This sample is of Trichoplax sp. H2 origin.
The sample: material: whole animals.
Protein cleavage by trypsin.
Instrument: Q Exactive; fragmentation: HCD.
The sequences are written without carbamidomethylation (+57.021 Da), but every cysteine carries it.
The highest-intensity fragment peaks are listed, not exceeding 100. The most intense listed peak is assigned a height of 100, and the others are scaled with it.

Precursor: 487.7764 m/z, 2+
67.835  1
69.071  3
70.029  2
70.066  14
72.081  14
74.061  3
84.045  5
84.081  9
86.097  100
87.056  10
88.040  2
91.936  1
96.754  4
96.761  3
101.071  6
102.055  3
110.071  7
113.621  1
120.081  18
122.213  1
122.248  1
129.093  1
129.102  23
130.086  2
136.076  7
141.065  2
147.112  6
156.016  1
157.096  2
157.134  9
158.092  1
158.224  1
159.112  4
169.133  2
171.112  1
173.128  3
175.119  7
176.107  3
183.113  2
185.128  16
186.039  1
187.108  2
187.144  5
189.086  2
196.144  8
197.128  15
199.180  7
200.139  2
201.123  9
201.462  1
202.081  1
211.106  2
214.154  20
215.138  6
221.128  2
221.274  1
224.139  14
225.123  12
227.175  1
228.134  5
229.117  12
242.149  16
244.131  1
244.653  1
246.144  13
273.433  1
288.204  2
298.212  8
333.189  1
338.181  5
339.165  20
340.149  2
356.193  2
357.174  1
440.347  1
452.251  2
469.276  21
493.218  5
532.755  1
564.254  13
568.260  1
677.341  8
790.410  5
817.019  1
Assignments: imm L/I (86.097) | a2 (157.134) | y1-NH3 (158.092) | y1 (175.119) | b2 (185.128) | b3 (298.212) | y4 (493.218) | y5 (564.254) | y6 (677.341)
Peptide call: IAIIAASCR
Confidence in the match: 0.98
Mods: only the fixed ones; Precursor error: +0.4 ppm; Explained intensity: 30%; Bonds covered: 5 of 8; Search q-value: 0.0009; Observed mass: 973.538 Da; Residues whose order the peaks leave open: I1-A2, A6-C8